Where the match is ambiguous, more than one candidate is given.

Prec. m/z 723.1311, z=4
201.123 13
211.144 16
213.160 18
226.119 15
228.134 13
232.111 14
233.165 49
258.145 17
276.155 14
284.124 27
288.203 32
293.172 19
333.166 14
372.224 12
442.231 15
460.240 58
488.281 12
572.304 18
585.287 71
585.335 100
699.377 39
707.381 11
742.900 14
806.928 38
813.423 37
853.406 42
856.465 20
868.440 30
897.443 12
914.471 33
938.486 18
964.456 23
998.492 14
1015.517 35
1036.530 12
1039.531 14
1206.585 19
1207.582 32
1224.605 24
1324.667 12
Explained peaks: 288.203 [y_2 +LR] | 488.281 [y_4 +AE] | 585.335 [y_5 +P] | 293.172 [y_5(2+)] | 699.377 [y_6 +N] | 813.423 [y_7 +N] | 914.471 [y_8 +T] | 1015.517 [y_9 +T] | 707.381 [b_12(2+)] | 742.900 [b_13(2+) +A] | 806.928 [b_14(2+) +Q] | 856.465 [b_15(2+) +V] | 897.443 [y_8-NH3] | 998.492 [y_9-NH3] | 233.165 [a_2] | 201.123 [LS internal] | 211.144 [PL internal] | 228.134 [QV internal] | 442.231 [ELAQ internal]
Hits:
1) FIKPLSNAYHELAQVYTTNNPAELR | highly likely, 90%
PTMs: none; Chemical formula: C131H201N35O39; Error: +4.6 ppm; Bond coverage: 11 of 24; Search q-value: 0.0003; Species: Dicentrarchus labrax

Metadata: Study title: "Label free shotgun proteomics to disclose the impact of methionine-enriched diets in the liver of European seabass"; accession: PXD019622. The sample comes from Dicentrarchus labrax. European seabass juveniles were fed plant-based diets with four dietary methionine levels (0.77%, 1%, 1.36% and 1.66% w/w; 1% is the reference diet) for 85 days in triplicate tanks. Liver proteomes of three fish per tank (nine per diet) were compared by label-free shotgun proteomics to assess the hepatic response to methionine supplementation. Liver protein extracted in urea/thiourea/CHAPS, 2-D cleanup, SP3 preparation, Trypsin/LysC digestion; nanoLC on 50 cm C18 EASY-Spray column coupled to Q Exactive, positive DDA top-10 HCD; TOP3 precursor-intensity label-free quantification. Sample conditions: material: liver; time: 85 days of feeding. The digestion used trypsin. The data come from Q Exactive.